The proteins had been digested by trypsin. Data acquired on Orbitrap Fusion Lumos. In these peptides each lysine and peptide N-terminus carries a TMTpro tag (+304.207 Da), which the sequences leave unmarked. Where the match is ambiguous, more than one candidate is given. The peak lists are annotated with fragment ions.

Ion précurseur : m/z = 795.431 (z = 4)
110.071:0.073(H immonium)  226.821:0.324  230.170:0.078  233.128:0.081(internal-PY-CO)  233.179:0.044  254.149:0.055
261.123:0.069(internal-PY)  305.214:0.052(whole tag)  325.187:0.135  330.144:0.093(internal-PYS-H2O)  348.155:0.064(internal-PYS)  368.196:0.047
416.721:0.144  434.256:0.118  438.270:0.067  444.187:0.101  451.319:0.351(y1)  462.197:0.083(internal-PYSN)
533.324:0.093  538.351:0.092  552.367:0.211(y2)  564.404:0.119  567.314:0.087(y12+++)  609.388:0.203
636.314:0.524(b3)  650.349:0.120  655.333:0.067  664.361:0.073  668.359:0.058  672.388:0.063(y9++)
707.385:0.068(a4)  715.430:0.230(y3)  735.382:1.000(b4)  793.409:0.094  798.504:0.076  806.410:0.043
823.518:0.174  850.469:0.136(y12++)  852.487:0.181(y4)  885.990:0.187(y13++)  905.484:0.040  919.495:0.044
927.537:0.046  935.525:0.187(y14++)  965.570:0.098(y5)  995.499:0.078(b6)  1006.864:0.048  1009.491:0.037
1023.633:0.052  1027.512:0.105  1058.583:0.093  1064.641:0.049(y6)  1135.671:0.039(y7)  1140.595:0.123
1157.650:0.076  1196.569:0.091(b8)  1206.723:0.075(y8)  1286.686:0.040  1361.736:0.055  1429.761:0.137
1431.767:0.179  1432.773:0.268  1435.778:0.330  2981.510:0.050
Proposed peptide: DTDVPYSNIVALNEHAAVLHYTK
Reliability: confident
Modifications: only the fixed ones | Elemental formula: C131[13C]14H226N32[15N]4O43 | Calculated mass: 3177.6956 Da | Share of listed intensity explained: 51% | Bonds covered: 16 of 22 | Neutral mass: 3177.695 Da
Apparently also in the isolation window: EVMESFIK [z=2] - 533.324 = b2; 564.404 = y2; 664.361 = b3; 793.409 = b4; 798.504 = y4; 1027.512 = b6; 1058.583 = y6; 1140.595 = b7; 1157.650 = y7